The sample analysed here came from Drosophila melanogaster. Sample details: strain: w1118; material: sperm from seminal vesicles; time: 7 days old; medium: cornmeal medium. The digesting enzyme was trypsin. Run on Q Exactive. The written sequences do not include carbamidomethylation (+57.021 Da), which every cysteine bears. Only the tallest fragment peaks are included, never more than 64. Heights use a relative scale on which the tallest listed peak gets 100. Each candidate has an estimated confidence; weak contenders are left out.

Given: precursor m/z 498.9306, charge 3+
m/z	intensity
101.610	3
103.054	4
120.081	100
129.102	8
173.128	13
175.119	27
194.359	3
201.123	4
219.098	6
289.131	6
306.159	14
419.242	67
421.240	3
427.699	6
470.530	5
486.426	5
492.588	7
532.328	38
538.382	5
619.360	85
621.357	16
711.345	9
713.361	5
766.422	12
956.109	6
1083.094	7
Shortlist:
1. EWKDGLFSILMR - 99%
Modifications: none; Bond coverage: 6 of 11; Organism: Drosophila melanogaster; Observed mass: 1493.770 Da
Matched peaks:
mz,ion
120.081,immonium F
173.128,internal SI-28
175.119,y1
201.123,internal SI
289.131,y2-17
306.159,y2
419.242,y3
532.328,y4
619.360,y5
711.345,b6-18
766.422,y6